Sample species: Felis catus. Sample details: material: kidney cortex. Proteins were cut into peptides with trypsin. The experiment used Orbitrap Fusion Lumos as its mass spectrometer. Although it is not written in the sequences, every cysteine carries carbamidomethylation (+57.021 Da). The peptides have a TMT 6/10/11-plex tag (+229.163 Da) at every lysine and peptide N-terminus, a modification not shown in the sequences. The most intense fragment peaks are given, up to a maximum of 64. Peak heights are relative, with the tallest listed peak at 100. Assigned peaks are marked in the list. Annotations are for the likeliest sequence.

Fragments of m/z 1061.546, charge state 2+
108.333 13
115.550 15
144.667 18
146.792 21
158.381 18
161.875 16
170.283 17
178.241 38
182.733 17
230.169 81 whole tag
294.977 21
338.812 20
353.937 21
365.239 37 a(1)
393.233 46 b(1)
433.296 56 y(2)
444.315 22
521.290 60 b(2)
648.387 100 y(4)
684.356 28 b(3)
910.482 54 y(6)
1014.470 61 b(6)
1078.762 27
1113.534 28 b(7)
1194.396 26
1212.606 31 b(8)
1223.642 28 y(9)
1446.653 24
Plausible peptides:
  YQYNTDVVFDSQGK | 99%
Bonds covered: 9 of 13 | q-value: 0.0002 | Protein: Pantetheinase (VNN1, A0ABI7XA64) | Species: Felis catus | Measured neutral mass: 2121.077 Da